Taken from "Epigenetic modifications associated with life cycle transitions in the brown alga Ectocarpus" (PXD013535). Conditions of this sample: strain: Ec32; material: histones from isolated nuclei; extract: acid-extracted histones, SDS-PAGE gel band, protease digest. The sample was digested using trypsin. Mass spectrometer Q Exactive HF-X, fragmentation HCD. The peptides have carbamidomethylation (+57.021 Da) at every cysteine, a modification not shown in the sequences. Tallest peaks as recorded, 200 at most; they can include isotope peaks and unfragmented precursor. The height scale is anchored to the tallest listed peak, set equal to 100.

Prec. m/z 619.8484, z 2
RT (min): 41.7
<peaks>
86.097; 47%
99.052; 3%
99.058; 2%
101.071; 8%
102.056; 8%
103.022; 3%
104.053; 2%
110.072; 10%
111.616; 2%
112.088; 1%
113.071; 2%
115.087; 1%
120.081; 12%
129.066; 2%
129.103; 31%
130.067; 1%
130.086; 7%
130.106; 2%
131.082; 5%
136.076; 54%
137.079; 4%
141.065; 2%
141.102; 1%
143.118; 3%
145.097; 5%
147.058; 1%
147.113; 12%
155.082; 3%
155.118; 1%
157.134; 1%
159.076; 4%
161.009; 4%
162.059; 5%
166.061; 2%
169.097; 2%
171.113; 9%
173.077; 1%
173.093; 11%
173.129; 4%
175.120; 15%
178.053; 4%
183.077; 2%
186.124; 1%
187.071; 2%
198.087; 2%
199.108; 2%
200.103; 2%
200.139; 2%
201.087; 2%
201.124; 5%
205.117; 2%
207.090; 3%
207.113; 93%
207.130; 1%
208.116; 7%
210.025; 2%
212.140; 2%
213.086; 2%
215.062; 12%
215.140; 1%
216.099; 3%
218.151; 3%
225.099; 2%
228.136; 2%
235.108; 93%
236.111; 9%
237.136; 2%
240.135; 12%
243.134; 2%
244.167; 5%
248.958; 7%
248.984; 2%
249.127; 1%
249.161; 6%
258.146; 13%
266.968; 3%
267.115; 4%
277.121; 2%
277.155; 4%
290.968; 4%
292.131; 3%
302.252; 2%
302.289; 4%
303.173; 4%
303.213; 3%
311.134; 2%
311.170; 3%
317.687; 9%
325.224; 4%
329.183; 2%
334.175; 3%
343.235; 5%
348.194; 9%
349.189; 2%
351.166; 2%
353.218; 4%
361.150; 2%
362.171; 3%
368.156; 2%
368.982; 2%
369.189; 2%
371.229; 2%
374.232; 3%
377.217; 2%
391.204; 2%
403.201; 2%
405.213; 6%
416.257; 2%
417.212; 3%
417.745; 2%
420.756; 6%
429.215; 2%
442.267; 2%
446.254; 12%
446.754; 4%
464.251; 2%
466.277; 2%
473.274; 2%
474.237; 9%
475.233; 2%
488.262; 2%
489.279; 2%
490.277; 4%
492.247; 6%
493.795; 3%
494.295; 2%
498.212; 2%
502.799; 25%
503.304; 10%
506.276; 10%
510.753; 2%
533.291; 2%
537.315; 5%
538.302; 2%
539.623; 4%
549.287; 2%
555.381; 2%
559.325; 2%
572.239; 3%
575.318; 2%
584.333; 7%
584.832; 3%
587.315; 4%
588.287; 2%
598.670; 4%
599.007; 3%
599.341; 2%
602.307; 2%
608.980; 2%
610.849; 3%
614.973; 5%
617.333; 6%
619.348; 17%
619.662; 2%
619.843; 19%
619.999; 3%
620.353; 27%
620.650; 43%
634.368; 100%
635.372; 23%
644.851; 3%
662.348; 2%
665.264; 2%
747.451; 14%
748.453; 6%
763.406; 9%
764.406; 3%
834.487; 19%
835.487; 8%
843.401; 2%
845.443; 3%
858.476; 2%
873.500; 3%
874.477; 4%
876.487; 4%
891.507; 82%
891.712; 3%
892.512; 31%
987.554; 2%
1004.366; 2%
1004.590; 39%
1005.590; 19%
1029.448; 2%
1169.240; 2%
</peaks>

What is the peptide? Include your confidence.
AYLGSLPAYRK
ID confidence: confident, 99%

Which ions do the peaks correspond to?
86.097 (Imm-L/I), 112.088 (Imm-R-NH3), 129.103 (y1-H2O), 130.086 (y1-NH3), 130.106 (y1-H2O M+1), 136.076 (Imm-Y), 137.079 (Imm-Y M+1), 141.102 (int PA-CO), 143.118 (int LG-CO), 147.113 (y1), 169.097 (int PA), 171.113 (int LG), 173.129 (int SL-CO), 201.124 (int SL), 207.113 (a2), 208.116 (a2 M+1), 235.108 (b2), 236.111 (b2 M+1), 240.135 (int LGS-H2O), 249.161 (int YL-CO), 258.146 (int LGS), 277.155 (int YL), 303.213 (y2), 317.687 (y5(2+)), 334.175 (int YLG), 348.194 (b3), 371.229 (int LGSL), 374.232 (y6(2+)), 377.217 (a4), 405.213 (b4), 417.745 (y7(2+)), 446.254 (y8(2+)), 446.754 (y8(2+) M+1), 464.251 (a5), 466.277 (y3), 474.237 (b5-H2O), 488.262 (int PAYR), 492.247 (b5), 493.795 (y9-H2O(2+)), 494.295 (y9-H2O(2+) M+1), 502.799 (y9(2+)), 503.304 (y9(2+) M+1), 537.315 (y4), 584.333 (y10(2+)), 584.832 (y10(2+) M+1), 587.315 (b6-H2O), 610.849 (prec-H2O(2+)), 634.368 (y5), 635.372 (y5 M+1), 747.451 (y6), 748.453 (y6 M+1), 834.487 (y7), 835.487 (y7 M+1), 873.500 (y8-H2O), 874.477 (y8-NH3), 891.507 (y8), 892.512 (y8 M+1), 1004.590 (y9), 1005.590 (y9 M+1)